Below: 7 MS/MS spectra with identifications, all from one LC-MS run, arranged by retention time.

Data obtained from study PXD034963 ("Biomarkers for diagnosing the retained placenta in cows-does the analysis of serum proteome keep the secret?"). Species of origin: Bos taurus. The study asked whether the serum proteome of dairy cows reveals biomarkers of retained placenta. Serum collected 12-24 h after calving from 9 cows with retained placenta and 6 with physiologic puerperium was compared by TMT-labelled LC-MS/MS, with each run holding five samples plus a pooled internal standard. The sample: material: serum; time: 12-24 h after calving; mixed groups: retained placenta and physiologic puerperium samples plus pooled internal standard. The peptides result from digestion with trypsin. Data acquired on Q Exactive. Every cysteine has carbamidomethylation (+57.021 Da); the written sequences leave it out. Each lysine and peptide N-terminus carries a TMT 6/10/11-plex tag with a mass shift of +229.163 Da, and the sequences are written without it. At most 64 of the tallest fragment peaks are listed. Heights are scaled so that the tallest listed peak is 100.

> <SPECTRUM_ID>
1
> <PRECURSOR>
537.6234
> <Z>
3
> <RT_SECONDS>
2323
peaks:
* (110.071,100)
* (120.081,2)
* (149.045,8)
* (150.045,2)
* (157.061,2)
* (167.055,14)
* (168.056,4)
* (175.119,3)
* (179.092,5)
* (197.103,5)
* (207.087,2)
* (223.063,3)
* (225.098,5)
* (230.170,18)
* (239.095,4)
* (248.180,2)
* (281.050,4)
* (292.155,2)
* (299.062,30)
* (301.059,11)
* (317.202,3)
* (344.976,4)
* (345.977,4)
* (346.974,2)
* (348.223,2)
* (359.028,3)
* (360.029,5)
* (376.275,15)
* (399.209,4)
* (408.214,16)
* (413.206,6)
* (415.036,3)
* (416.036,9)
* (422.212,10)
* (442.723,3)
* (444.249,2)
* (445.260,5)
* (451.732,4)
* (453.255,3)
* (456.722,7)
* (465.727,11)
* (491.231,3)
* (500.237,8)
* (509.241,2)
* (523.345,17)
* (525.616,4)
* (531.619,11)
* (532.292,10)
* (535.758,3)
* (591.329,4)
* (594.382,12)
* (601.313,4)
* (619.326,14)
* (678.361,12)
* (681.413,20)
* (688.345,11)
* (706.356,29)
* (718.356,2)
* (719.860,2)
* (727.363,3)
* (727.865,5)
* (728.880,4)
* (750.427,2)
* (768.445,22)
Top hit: SQSSSHSSAFK
Confidence: firm
Modifications: only the fixed ones; Formula: C63[13C]8H113N17[15N]2O23; Bonds covered: 10 of 10; From protein: Complement component C6 (C6, Q29RU4); Species: Bos taurus
Interpreted peaks: 110.071 = imm. H, 120.081 = imm. F, 197.103 = internal SH-28, 207.087 = internal SH-18, 225.098 = internal SH, 230.170 = intact tag, 317.202 = b1, 376.275 = y1, 413.206 = b6-18^2, 422.212 = b6^2, 444.249 = y6-18^2, 445.260 = b2, 453.255 = y6^2, 456.722 = b7-18^2, 465.727 = b7^2, 500.237 = b8-18^2, 509.241 = b8^2, 523.345 = y2, 531.619 = parent-18^3, 532.292 = b3, 535.758 = b9-18^2, 591.329 = a4, 594.382 = y3, 601.313 = b4-18, 619.326 = b4, 678.361 = a5, 681.413 = y4, 688.345 = b5-18, 706.356 = b5, 750.427 = y5-18, 768.445 = y5

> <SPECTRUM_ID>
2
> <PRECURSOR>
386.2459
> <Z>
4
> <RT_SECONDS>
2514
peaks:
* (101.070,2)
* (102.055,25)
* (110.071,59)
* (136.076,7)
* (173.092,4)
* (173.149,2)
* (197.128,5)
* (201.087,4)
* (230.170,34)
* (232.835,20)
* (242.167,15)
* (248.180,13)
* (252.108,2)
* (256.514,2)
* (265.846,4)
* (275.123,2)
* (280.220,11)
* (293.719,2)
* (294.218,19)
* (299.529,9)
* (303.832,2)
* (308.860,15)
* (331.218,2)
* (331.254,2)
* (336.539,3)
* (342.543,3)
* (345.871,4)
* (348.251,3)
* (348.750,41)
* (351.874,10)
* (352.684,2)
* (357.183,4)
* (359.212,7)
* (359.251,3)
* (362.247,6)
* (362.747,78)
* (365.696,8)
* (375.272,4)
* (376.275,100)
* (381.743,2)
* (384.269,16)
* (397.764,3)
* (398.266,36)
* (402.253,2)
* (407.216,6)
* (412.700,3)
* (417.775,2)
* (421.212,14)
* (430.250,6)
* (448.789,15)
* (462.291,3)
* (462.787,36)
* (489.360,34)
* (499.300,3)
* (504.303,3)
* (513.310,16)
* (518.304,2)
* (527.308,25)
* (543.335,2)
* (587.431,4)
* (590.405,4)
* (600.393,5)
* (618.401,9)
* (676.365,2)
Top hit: KHAEELK
Confidence: firm
Modifications: only the fixed ones; Formula: C61[13C]12H123N14[15N]3O18; Bonds covered: 6 of 6; From protein: Apolipoprotein A-IV (APOA4, Q32PJ2); Species: Bos taurus
Interpreted peaks: 102.055 = imm. E, 110.071 = imm. H, 173.092 = internal AE-28, 201.087 = internal AE, 230.170 = intact tag, 242.167 = b2^3, 265.846 = b3^3, 294.218 = b1^2, 308.860 = b4^3, 351.874 = b5^3, 359.251 = y1-17, 362.747 = b2^2, 376.275 = y1, 381.743 = parent-18^4, 398.266 = b3^2, 462.787 = b4^2, 489.360 = y2, 518.304 = b5-18^2, 527.308 = b5^2, 587.431 = b1, 600.393 = y3-18, 618.401 = y3

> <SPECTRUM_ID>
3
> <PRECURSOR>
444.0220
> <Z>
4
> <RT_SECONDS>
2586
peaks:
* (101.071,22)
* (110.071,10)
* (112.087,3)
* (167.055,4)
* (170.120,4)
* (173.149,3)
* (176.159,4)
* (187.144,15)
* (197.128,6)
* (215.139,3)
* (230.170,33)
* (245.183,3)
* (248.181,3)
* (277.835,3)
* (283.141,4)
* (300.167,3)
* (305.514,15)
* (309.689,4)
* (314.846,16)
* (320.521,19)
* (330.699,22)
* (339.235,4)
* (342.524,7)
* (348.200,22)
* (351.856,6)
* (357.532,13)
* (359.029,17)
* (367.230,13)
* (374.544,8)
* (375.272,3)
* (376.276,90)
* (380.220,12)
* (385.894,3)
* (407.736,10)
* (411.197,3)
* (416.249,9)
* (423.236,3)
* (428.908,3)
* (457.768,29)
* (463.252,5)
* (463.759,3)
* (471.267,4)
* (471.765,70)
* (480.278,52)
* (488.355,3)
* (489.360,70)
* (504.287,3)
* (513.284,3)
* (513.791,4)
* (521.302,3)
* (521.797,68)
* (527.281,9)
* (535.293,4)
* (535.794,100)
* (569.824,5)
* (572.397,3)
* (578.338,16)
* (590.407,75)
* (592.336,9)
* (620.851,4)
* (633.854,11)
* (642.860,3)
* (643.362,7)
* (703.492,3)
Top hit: HHRPGQQITLK
Confidence: firm
Modifications: only the fixed ones; Formula: C73[13C]8H135N23[15N]2O19; Bonds covered: 9 of 10; From protein: Complement C3 (C3, Q2UVX4); Species: Bos taurus
Interpreted peaks: 101.071 = imm. Q, 110.071 = imm. H, 112.087 = imm. R-17, 187.144 = internal IT-28, 197.128 = internal IT-18, 215.139 = internal IT, 230.170 = intact tag, 245.183 = y2^2, 283.141 = internal PGQ, 314.846 = b6^3, 330.699 = b3^2, 339.235 = a1, 357.532 = b7^3, 367.230 = b1, 376.276 = y1, 407.736 = b5^2, 411.197 = internal PGQQ, 428.908 = b9^3, 463.252 = b6-17^2, 471.765 = b6^2, 489.360 = y2, 504.287 = b2, 527.281 = b7-17^2, 535.794 = b7^2, 572.397 = y3-18, 590.407 = y3, 592.336 = b8^2, 633.854 = b9-18^2, 642.860 = b9^2, 643.362 = b3-17, 703.492 = y4

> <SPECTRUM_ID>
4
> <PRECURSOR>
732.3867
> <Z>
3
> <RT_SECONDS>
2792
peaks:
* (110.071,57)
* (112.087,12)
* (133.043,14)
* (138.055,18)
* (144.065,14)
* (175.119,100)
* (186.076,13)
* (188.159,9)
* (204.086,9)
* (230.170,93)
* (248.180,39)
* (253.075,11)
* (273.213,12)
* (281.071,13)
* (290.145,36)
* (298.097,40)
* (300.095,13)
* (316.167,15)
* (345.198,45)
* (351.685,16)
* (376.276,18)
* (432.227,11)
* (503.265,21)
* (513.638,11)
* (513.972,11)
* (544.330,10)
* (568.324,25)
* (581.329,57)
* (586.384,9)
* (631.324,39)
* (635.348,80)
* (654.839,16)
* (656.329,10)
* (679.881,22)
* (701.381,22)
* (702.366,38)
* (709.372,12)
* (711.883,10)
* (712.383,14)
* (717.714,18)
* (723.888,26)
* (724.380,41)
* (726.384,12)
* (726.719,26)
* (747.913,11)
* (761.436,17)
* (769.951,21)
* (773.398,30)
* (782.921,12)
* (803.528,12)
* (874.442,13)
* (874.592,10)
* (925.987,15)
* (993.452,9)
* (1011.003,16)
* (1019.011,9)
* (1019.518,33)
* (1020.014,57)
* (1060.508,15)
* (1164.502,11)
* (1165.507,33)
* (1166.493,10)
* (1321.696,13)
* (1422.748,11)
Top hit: DSAQAATGECTATVAKR
Confidence: firm
Modifications: only the fixed ones; Formula: C84[13C]8H157N25[15N]2O32S; Bonds covered: 10 of 16; From protein: Kininogen-1 (KNG1, P01044); Species: Bos taurus
Interpreted peaks: 112.087 = imm. R-17, 133.043 = imm. C(cam), 175.119 = y1, 230.170 = intact tag, 345.198 = b1, 432.227 = b2, 503.265 = b3, 568.324 = y8^2, 586.384 = y3-17, 631.324 = b4, 702.366 = b5, 711.883 = y11^2, 712.383 = y11^2 13C, 726.384 = parent-18^3, 726.719 = parent-17^3, 773.398 = b6, 782.921 = y13^2, 803.528 = y5, 874.442 = b7, 925.987 = y16^2, 1011.003 = b16^2, 1060.508 = b9, 1321.696 = y10, 1422.748 = y11

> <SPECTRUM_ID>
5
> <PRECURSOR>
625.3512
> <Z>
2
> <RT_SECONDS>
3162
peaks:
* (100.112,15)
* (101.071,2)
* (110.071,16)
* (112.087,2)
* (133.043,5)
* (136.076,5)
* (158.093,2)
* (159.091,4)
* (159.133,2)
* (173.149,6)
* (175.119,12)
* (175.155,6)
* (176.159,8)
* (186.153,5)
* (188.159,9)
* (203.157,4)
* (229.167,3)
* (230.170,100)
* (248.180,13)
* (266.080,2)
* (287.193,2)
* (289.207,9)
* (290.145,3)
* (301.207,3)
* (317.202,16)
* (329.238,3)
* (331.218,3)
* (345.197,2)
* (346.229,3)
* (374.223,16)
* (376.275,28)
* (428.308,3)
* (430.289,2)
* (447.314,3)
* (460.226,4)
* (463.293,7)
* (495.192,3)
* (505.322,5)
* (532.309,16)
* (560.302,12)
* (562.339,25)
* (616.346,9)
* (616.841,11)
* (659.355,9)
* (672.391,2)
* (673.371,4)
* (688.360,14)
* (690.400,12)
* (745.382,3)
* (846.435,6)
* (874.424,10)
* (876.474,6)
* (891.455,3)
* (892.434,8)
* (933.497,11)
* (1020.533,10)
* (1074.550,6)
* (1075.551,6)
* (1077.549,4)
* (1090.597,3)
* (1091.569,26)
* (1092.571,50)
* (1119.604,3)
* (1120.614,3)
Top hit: SGWQGEK
Confidence: firm
Modifications: only the fixed ones; Formula: C50[13C]8H90N12[15N]2O16; Bonds covered: 6 of 6; From protein: Vitamin K-dependent protein S (PROS1, P07224); Species: Bos taurus
Interpreted peaks: 101.071 = imm. Q, 159.091 = imm. W, 230.170 = intact tag, 289.207 = a1, 317.202 = b1, 346.229 = a2, 374.223 = b2, 376.275 = y1, 505.322 = y2, 532.309 = a3, 560.302 = b3, 562.339 = y3, 616.346 = parent-18^2, 616.841 = parent-17^2, 672.391 = y4-18, 673.371 = y4-17, 688.360 = b4, 690.400 = y4, 745.382 = b5, 846.435 = a6, 874.424 = b6, 876.474 = y5, 933.497 = y6

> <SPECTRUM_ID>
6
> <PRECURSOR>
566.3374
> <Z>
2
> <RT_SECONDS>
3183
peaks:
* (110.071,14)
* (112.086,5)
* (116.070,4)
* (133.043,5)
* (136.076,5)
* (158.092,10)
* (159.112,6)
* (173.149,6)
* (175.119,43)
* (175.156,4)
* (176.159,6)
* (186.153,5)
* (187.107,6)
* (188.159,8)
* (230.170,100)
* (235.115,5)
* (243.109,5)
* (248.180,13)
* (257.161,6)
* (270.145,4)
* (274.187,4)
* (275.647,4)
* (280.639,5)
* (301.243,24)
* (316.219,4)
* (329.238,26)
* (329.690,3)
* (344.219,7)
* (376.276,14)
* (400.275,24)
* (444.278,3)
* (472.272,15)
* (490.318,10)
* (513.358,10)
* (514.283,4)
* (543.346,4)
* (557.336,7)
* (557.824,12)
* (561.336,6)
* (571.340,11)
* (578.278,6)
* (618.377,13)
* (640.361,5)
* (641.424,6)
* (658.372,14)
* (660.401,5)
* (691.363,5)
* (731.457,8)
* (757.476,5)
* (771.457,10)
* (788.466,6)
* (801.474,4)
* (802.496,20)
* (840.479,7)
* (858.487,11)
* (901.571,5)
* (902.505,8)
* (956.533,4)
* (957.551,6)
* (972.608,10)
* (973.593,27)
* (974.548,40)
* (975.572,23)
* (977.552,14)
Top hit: NQVSLSVR
Confidence: firm
Modifications: only the fixed ones; Formula: C45[13C]4H87N14[15N]O15; Bonds covered: 7 of 7; From protein: Ig heavy chain variable region (A0A6B9SBG7); Species: Bos taurus
Interpreted peaks: 112.086 = imm. R-17, 158.092 = y1-17, 175.119 = y1, 230.170 = intact tag, 257.161 = y2-17, 274.187 = y2, 316.219 = a1, 444.278 = a2, 472.272 = b2, 543.346 = a3, 557.336 = parent-18^2, 557.824 = parent-17^2, 561.336 = y5, 571.340 = b3, 640.361 = b4-18, 658.372 = b4, 660.401 = y6, 771.457 = b5, 788.466 = y7, 840.479 = b6-18, 858.487 = b6, 957.551 = b7

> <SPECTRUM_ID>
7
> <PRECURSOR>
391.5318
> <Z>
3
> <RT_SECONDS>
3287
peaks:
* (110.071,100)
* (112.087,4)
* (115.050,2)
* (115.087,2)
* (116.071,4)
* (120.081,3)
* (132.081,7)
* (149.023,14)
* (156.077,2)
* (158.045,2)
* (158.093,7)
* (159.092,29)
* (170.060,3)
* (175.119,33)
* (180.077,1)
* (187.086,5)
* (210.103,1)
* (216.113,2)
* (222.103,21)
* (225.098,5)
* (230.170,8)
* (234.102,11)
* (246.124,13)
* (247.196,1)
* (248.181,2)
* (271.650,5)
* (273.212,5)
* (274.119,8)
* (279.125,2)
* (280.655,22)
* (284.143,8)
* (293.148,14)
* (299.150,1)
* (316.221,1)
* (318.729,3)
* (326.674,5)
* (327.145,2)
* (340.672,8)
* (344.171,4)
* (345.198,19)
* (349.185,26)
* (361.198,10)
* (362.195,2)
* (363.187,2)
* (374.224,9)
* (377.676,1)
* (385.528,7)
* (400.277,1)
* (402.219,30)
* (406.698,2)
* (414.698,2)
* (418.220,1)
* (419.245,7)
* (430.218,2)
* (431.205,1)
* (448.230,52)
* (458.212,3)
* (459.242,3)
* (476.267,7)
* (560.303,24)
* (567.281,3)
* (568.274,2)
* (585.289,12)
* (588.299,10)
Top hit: DGWHSWR
Confidence: firm
Modifications: only the fixed ones; Formula: C51[13C]4H74N15[15N]O13; Bonds covered: 6 of 6; From protein: Hemopexin (HPX, Q3SZV7); Species: Bos taurus
Interpreted peaks: 110.071 = imm. H, 112.087 = imm. R-17, 158.093 = y1-17, 159.092 = imm. W, 175.119 = y1, 225.098 = internal HS, 230.170 = intact tag, 246.124 = internal SW-28, 274.119 = internal SW, 284.143 = y4-18^2, 293.148 = y4^2, 344.171 = y2-17, 345.198 = b1, 361.198 = y2, 374.224 = a2, 377.676 = y5-17^2, 385.528 = parent-18^3, 402.219 = b2, 406.698 = b5^2, 414.698 = y6^2, 430.218 = y3-18, 431.205 = y3-17, 448.230 = y3, 560.303 = a3, 567.281 = y4-18, 585.289 = y4, 588.299 = b3